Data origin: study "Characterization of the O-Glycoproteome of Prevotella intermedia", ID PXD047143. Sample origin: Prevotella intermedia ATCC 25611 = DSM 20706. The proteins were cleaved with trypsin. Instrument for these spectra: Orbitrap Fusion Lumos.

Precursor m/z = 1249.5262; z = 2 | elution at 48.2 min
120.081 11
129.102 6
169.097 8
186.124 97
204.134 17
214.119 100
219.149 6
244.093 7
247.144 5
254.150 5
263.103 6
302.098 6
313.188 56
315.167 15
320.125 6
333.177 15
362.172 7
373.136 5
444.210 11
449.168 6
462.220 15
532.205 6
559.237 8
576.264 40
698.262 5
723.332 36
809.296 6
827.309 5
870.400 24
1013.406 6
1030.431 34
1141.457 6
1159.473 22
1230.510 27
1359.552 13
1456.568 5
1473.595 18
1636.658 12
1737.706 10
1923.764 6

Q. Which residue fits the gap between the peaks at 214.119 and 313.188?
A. A difference of 99.069 is observed; it matches valine (V), residue mass 99.068.

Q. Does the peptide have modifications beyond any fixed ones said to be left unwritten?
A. Yes, the peptide bears carbamidomethylation on C14.

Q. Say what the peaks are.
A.
204.134 → y2
333.177 → y3
462.220 → y4
576.264 → y5
723.332 → y6
870.400 → y7
1030.431 → y8
1159.473 → y9
1230.510 → y10
1359.552 → y11
1473.595 → y12
1636.658 → y13
1737.706 → y14
1923.764 → y16
214.119 → b2
313.188 → b3
129.102 → y1-H2O
315.167 → y3-H2O
444.210 → y4-H2O
559.237 → y5-NH3
1013.406 → y8-NH3
1141.457 → y9-H2O
1456.568 → y12-NH3
186.124 → a2
219.149 → internal VF-CO
244.093 → internal NE
247.144 → internal VF
263.103 → internal FD
302.098 → internal DGE
320.125 → internal FDG
362.172 → internal VFD
373.136 → internal NEE
449.168 → internal FDGE
120.081 → imm. F

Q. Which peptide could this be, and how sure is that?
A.
- NVVFDGETYNEAEC[+57.0215]FFNEEGK (prob. 99%)